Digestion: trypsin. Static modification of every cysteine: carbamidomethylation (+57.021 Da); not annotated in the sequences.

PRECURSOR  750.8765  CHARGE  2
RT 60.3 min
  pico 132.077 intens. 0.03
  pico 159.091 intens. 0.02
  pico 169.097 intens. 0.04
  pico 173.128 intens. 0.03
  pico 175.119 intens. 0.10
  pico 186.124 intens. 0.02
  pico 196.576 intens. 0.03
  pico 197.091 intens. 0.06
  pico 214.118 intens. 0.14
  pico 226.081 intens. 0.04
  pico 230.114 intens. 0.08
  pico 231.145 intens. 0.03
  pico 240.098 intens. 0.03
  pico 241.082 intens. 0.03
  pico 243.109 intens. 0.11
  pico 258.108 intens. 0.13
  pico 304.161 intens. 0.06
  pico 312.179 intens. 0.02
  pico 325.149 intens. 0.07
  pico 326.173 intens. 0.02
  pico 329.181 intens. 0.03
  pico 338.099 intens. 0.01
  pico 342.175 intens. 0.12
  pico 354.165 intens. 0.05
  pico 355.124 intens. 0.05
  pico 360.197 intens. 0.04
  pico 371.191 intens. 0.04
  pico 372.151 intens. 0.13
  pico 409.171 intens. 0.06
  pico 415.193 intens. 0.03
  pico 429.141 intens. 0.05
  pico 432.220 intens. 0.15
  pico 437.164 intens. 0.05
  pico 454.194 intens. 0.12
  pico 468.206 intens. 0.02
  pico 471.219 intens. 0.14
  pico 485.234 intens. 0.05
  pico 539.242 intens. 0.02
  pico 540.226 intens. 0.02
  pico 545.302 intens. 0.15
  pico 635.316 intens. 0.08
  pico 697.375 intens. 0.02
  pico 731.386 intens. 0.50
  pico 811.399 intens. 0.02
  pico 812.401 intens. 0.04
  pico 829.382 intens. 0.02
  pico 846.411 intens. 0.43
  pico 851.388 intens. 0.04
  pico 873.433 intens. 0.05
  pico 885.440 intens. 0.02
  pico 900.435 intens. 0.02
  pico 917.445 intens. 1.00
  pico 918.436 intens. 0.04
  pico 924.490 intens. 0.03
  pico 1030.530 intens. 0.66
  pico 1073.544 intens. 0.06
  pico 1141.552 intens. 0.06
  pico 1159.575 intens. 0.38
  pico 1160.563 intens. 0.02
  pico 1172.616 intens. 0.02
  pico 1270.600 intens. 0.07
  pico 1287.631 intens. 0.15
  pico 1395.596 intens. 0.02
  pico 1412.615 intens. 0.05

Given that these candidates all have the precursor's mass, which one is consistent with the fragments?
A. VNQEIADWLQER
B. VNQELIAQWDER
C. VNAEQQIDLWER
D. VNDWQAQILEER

A
Count the b and y ions that match: 13 for A, 10 for B, 4 for C and 5 for D.

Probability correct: 99%
Ions assigned: 159.09 immonium W, 175.12 y1, 186.12 a2, 197.09 b2-NH3, 214.12 b2, 230.11 int. QE-CO, 240.10 int. QE-H2O, 243.11 int. NQ, 258.11 int. QE, 304.16 y2, 325.15 b3-NH3, 342.18 b3, 371.19 int. QEI, 372.15 int. NQE, 415.19 y3-NH3, 432.22 y3, 454.19 b4-NH3, 471.22 b4, 485.23 int. NQEI, 545.30 y4, 635.32 y10-H2O^2+, 731.39 y5, 829.38 y6-NH3, 846.41 y6, 917.45 y7, 1030.53 y8, 1159.58 y9, 1270.60 y10-NH3, 1287.63 y10